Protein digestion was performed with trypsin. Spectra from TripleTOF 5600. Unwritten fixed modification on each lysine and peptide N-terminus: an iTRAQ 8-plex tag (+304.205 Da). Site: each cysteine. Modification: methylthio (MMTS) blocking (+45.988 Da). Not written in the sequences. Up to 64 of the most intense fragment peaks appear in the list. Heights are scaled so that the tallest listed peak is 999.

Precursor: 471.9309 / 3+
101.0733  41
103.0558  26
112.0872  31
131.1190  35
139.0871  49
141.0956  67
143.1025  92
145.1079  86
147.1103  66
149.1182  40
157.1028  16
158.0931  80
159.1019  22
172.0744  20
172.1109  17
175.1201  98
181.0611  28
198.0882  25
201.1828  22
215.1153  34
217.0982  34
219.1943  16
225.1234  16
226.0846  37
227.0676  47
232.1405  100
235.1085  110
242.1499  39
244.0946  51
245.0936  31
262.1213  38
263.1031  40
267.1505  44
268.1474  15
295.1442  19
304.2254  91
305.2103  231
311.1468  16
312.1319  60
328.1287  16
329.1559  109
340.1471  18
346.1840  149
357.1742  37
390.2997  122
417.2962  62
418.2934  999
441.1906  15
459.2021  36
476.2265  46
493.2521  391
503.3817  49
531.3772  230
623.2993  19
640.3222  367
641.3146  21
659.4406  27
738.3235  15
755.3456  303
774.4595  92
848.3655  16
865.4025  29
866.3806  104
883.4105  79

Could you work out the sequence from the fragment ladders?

Precursor at m/z 471.9309 and 3+, hence neutral mass 1412.771 Da.

For the y series, read from the C-terminus and start from water plus a proton (19.018):
y1 175.1201: +156.1023 = R
y2 232.1405: +57.0204 = G
y3 346.1840: +114.0435 = N
y4 493.2521: +147.0681 = F
y5 640.3222: +147.0701 = F
y6 755.3456: +115.0234 = D
y7 883.4105: +128.0649 = Q
Step from the last y ion to MH+: 530.37 = maybe L/I + L/I, after taking off the terminal +304.21

b series, read from the N-terminus, beginning at a proton (1.007):
b1 418.2934: +417.2861 = L/I with the terminal +304.21
b2 531.3772: +113.0838 = L/I
b3 659.4406: +128.0634 = Q
b4 774.4595: +115.0189 = D

Spectrum assigned to LLQDFFNGR (calc. 1412.772 Da). The steps do not tell L from I, so the letters chosen there are not shown by the ladders.

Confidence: 99%
Interpreted peaks: immonium R-NH3 112.09, y1-NH3+ 158.09, y1+ 175.12, y2-NH3+ 215.12, y2+ 232.14, internal DF-CO 235.11, internal LQ 242.15, internal QD 244.09, internal FN 262.12, internal DF 263.10, internal FF-CO 267.15, internal FF 295.14, intact tag 305.21, y3-NH3+ 329.16, y3+ 346.18, internal LQD 357.17, a1+ 390.30, b1+ 418.29, y4-NH3+ 476.23, y4+ 493.25, a2+ 503.38, b2+ 531.38, y5-NH3+ 623.30, y5+ 640.32, b3+ 659.44, y6-NH3+ 738.32, y6+ 755.35, b4+ 774.46, y7-H2O+ 865.40, y7-NH3+ 866.38, y7+ 883.41